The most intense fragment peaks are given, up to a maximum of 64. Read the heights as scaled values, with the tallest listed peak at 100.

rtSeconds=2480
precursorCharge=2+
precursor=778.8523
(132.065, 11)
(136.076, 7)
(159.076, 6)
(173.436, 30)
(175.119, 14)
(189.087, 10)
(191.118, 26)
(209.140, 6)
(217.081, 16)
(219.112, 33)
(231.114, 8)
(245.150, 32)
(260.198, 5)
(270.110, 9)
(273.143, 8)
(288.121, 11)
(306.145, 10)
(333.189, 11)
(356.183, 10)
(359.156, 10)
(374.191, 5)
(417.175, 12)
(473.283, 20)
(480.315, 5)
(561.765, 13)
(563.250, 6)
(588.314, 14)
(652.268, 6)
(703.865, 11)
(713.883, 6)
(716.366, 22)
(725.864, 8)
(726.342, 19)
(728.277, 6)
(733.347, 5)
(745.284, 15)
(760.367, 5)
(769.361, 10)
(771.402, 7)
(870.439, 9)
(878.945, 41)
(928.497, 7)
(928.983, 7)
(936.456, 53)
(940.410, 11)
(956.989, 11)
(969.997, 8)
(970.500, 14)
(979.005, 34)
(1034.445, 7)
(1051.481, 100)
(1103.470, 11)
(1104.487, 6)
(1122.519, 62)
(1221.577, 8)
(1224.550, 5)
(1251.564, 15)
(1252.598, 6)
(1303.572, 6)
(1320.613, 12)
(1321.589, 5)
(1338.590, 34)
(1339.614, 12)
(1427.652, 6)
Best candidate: FASEAN[+0.9840]GYQDNIAR - 0.40; or anything else - 0.60
Neutral mass: 1555.690 Da
Identified fragments:
ion	m/z
y9	1051.48
y10	1122.52
y8	936.46
y12	1338.59
b2	219.11
a2	191.12
y6	716.37
y4	473.28
SE internal	217.08
y11	1251.56
y5	588.31
y1	175.12
y10²⁺	561.77
b4-H2O	417.18
y12 13C	1339.61
ASE internal	288.12
b3	306.15
SE-CO internal	189.09
ASEA internal	359.16
ASE-H2O internal	270.11
y9-NH3	1034.45
Imm-Y	136.08
AS internal	159.08

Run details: The sample was prepared from Mus musculus. Sample details: material: placental extracellular vesicles; time: embryonic day 10.5; extract: size exclusion chromatography EVs, gel band. The protease used was trypsin. What were the spectra measured on? Orbitrap Fusion.